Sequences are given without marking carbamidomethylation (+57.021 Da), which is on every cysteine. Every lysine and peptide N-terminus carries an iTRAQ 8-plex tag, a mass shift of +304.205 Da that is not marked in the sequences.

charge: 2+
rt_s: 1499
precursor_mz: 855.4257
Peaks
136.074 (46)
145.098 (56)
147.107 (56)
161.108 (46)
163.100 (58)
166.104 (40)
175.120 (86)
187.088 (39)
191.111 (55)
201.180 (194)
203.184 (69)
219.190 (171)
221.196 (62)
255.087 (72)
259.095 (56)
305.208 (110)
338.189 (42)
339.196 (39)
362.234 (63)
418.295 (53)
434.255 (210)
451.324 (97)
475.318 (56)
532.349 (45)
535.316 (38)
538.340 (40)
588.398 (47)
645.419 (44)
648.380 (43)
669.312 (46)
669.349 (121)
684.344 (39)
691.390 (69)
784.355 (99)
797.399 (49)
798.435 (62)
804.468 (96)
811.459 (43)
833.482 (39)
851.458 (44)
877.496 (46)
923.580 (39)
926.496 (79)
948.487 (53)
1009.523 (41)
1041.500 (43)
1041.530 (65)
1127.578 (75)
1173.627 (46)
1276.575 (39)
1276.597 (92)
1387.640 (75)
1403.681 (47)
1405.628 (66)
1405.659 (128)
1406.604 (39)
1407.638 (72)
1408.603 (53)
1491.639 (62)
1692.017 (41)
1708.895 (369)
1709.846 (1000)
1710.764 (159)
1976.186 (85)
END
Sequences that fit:
  ETLYDDSMIYR (strong)
Modifications: only the fixed ones | Chemical formula: C68[13C]7H116N17[15N]O25S | Monoisotopic mass: 1708.8285 Da | Precursor error: +4.9 ppm | Intensity explained: 33% | Cleavages seen: 7 of 10 | Protein: UBX domain-containing protein (Ahy_A01g004027, A0A445EV51) | Position in protein: 105-115 | Organism: Arachis hypogaea | Precursor neutral mass: 1708.837 Da | Order taken from the database: T2-L3, S7-I9
Peaks accounted for: y1 = 175.120, y2 = 338.189, y5 = 669.349, y6 = 784.355, y10 = 1276.597, b1 = 434.255, b3 = 648.380, b4 = 811.459, b6 = 1041.500, p = 1709.846, imm(Y) = 136.074

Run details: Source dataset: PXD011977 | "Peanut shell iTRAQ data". The origin of the sample is Arachis hypogaea. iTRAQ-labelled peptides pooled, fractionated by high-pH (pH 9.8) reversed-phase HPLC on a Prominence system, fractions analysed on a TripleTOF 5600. The sample: run type: fraction series; material: shell; extract: high-pH reversed-phase peptide fraction; itraq channels: mixed treatment conditions. Peptides were produced with trypsin as the protease. Instrument for these spectra: TripleTOF 5600.